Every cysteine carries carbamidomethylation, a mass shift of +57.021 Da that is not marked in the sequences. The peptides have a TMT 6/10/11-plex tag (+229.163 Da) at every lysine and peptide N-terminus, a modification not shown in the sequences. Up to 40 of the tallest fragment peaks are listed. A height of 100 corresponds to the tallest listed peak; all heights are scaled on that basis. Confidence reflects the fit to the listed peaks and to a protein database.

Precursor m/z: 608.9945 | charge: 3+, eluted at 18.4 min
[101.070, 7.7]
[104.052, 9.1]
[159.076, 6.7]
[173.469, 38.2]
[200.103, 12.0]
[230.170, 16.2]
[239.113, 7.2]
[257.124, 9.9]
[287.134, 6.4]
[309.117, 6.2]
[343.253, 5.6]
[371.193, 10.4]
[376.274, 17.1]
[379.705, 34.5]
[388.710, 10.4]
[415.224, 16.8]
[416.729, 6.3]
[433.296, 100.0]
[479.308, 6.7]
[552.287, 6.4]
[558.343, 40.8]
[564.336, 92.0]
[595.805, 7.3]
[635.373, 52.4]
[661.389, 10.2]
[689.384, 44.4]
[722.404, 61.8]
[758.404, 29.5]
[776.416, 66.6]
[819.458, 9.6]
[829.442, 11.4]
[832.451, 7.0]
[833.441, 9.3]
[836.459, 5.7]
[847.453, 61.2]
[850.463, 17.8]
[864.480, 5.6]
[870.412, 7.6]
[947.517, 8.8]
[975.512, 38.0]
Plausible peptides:
  LTNMSAQQSAMGK - 99%
Modifications: only the fixed ones
Protein match: Enoyl-CoA hydratase domain-containing protein 3, mitochondrial (CTHT_0055670, G0SC26)
Location: 272-284
Order taken from the database: T2-N3
Annotated peaks:
ion	m/z
Imm-Q	101.070
Imm-M	104.052
SA internal	159.076
AQ internal	200.103
tag ion	230.170
QQ internal	257.124
SAQ internal	287.134
b(1)	343.253
y(1)	376.274
y(6)-H2O(2+)	416.729
y(2)	433.296
b(3)	558.343
y(3)	564.336
y(4)	635.373
a(4)	661.389
b(4)	689.384
y(5)	722.404
b(5)-H2O	758.404
b(5)	776.416
a(6)	819.458
b(6)-H2O	829.442
y(6)-H2O	832.451
y(6)-NH3	833.441
b(6)	847.453
y(6)	850.463
a(7)	947.517
b(7)	975.512

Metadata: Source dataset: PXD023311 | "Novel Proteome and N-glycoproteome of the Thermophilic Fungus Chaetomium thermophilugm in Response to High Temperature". Species sampled: Thermochaetoides thermophila. Sample conditions: strain: CGMCC 3.17990; material: mycelium; medium: CCM medium; time: 3 days growth; temperature: 30, 50 and 55 °C mixed in one TMT set; fraction: 3. Protein cleavage by trypsin. Recorded with HCD fragmentation (instrument: Q Exactive Plus).